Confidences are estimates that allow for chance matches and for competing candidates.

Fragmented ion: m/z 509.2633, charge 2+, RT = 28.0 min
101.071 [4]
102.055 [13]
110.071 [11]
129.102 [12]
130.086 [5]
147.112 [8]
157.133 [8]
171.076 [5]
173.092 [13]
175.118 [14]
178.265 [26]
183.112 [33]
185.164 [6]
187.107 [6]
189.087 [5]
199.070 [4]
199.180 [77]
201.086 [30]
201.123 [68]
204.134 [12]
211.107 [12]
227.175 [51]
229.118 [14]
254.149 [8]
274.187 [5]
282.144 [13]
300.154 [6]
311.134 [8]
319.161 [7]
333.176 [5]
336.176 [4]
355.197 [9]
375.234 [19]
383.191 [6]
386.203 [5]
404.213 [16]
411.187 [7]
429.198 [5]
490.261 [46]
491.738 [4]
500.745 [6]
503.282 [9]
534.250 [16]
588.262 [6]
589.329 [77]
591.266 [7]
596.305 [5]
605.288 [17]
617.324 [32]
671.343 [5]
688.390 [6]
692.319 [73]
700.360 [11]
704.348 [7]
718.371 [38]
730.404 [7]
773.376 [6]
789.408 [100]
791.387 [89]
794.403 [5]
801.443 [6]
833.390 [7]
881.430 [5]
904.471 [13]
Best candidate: EVAEVDTVR 0.99
Mods: none | Calculated monoisotopic mass: 1016.5138 Da | Error: -1.8 ppm | Bond coverage: 7 of 8 | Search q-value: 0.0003 | Protein match: Plectin (PLEC, A0A8I5N612) | Protein positions: 3128-3136 | Neutral mass: 1016.512 Da | Residues the ladder does not order: E1-V2
Peak labels: a1 (102.06); y1 (175.12); a2 (201.12); b2-H2O (211.11); b2 (229.12); y2 (274.19); b3-H2O (282.14); b3 (300.15); y3 (375.23); y7-H2O^2 (386.20); b4-H2O (411.19); b4 (429.20); y4 (490.26); prec-NH3^2 (500.75); y5 (589.33); y6-H2O (700.36); y6 (718.37); y7 (789.41)

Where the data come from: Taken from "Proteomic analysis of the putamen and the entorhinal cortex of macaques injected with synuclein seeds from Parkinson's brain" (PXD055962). Baboons were injected in the striatum with small or large alpha-synuclein proteopathic seeds purified from Parkinson's disease brains to study prion-like spreading in primates. Proteomics of the putamen (local) and entorhinal cortex (distant) was performed to assess temporal and spatial responses to seed injection. Digest: trypsin. Mass spectrometer Orbitrap Fusion Lumos, fragmentation HCD.